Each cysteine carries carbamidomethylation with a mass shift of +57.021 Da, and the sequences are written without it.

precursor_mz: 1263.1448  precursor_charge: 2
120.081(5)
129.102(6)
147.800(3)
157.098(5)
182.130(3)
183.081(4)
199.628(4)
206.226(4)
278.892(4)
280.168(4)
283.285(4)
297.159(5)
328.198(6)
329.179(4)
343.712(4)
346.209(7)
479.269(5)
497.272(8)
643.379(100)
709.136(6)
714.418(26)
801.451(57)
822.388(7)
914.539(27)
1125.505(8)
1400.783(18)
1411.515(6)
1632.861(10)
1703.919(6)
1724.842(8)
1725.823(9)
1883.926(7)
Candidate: DKAFQTMATMSSAQLISAPSLQAK 90%
Mods: none; Formula: C108H181N29O36S2; Precursor mass error: +3.4 ppm; Backbone bonds with an ion: 8 of 23; Neutral mass: 2524.275 Da
Ion assignments:
- 120.081: immonium F
- 129.102: y1-H2O
- 297.159: b3-H2O
- 328.198: y3-H2O
- 329.179: y3-NH3
- 346.209: y3
- 497.272: int PSLQA
- 643.379: y6
- 714.418: y7
- 801.451: y8
- 822.388: b7
- 914.539: y9
- 1125.505: b10
- 1400.783: y14
- 1632.861: y16
- 1703.919: y17
- 1724.842: b16

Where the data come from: The biological material was derived from Homo sapiens. Digestion protease: trypsin. The method of fragmentation was HCD.